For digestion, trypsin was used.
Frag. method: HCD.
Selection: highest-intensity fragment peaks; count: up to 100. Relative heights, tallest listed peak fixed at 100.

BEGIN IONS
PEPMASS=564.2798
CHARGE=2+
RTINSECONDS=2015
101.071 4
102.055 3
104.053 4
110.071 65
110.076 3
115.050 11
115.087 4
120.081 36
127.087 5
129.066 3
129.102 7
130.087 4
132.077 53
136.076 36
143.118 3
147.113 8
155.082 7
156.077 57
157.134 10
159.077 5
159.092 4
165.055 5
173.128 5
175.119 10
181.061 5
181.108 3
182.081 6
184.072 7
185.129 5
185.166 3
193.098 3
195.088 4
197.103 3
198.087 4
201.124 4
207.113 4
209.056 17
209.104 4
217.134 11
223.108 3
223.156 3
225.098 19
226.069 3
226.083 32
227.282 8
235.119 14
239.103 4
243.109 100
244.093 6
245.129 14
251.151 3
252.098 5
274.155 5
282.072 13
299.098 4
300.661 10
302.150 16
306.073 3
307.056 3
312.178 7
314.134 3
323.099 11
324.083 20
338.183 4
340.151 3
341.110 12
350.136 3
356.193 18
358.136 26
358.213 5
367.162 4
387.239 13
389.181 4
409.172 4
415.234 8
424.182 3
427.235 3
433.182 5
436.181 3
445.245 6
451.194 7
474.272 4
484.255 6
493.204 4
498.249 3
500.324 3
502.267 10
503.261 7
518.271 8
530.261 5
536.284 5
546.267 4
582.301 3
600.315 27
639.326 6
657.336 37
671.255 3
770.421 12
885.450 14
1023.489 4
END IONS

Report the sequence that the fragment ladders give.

The 2+ precursor ion, m/z 564.2798, has neutral mass 1126.545 Da.

For the y series, read from the C-terminus and start from water plus a proton (19.018):
y1 156.077: +137.059 = H
y3 356.193: +200.116 = a mass that would fit L/I + S, or T + V
y4 503.261: +147.068 = F
y5 600.315: +97.054 = P
y6 657.336: +57.021 = G
y7 770.421: +113.085 = L/I
Between the last y ion and the whole peptide (MH+): 357.13 = a gap (residues unknown)

b series, read from the N-terminus, beginning at a proton (1.007):
b2 243.109: +242.102 = a mass that would fit N + Q
b3 358.136: +115.027 = D
b? 885.450: +527.314 = a gap (residues unknown)
Remaining mass between the last b ion and MH+ - H2O: 224.09 = a mass that would fit H + S

Given the precursor mass, the b ion at 885.450 and the y ion at 356.193 break bonds that are 113.08 apart: L/I
Given the precursor mass, the b ion at 885.450 and the y ion at 156.077 break bonds that are 87.03 apart: S

These steps get as far as <242.102>DLGPFLSH, leaving the gaps open. L = Leu or Ile.

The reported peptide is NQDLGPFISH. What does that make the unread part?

The gap of 242.102 is NQ, calculated 242.102.
The peptide's calculated mass is 1126.541 Da.

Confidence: 99%
Peaks accounted for: immonium Q (101.07), immonium H (110.07), immonium F (120.08), internal GP-CO (127.09), internal GP (155.08), y1 (156.08), internal IS-CO (173.13), internal IS (201.12), internal PF-CO (217.13), b2-H2O (225.10), b2-NH3 (226.08), b2 (243.11), internal QD (244.09), internal PF (245.13), y5^2 (300.66), internal GPF (302.15), y3-H2O (338.18), b3-NH3 (341.11), y3 (356.19), b3 (358.14), internal PFI (358.21), internal LGPF (415.23), internal PFIS (445.25), y9-H2O^2 (498.25), y4 (503.26), y5-H2O (582.30), y5 (600.32), y6-H2O (639.33), y6 (657.34), y7 (770.42), b8 (885.45)